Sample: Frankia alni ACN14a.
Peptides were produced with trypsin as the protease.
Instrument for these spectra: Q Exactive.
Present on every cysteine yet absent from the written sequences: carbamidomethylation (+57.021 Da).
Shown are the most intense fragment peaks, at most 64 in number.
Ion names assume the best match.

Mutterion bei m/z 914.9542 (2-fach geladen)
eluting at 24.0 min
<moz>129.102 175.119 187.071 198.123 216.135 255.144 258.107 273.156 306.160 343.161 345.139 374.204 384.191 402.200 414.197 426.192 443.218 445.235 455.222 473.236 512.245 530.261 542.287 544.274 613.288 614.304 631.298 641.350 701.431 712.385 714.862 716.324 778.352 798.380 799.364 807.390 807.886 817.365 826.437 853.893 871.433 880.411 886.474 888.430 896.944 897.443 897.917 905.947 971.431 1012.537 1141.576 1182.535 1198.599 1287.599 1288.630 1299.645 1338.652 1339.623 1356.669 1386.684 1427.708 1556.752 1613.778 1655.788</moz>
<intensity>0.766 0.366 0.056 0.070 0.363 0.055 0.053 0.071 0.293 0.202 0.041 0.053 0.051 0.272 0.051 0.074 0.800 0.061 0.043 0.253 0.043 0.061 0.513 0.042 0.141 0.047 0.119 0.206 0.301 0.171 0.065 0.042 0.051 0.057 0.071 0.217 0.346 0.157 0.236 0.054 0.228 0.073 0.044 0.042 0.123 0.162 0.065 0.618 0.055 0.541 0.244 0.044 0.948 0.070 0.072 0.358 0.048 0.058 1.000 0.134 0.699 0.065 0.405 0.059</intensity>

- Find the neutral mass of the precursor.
  Evaluating 2 × (m/z − 1.00728) gives 1827.894 Da.

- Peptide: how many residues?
  Its length is 18 residues.

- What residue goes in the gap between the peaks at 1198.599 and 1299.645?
  Between the peaks lies a gap of 101.046, matching threonine (T), for which the residue mass is 101.048.

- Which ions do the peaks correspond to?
  175.12 [y1]; 187.07 [int(GE)]; 198.12 [b2-H2O]; 216.14 [b2]; 255.14 [b3-H2O]; 258.11 [int(GEA)]; 273.16 [b3]; 306.16 [y2]; 345.14 [int(GTGE)]; 374.20 [a4]; 384.19 [b4-H2O]; 402.20 [b4]; 426.19 [y3-NH3]; 443.22 [y3]; 455.22 [b5-H2O]; 473.24 [b5]; 512.25 [b6-H2O]; 530.26 [b6]; 542.29 [y4]; 613.29 [b7-H2O]; 631.30 [b7]; 641.35 [y5]; 712.39 [y6]; 798.38 [y16-H2O++]; 799.36 [b9-H2O]; 807.39 [y16++]; 807.89 [y16++ iso1]; 817.37 [b9]; 826.44 [y7]; 871.43 [y17++]; 905.95 [prec-H2O++]; 1012.54 [y9]; 1141.58 [y10]; 1198.60 [y11]; 1299.65 [y12]; 1338.65 [y13-H2O]; 1356.67 [y13]; 1386.68 [b15]; 1427.71 [y14]; 1556.75 [y15]; 1613.78 [y16]

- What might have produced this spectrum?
  SKGEAGTGEVSNAVVHMR, 99%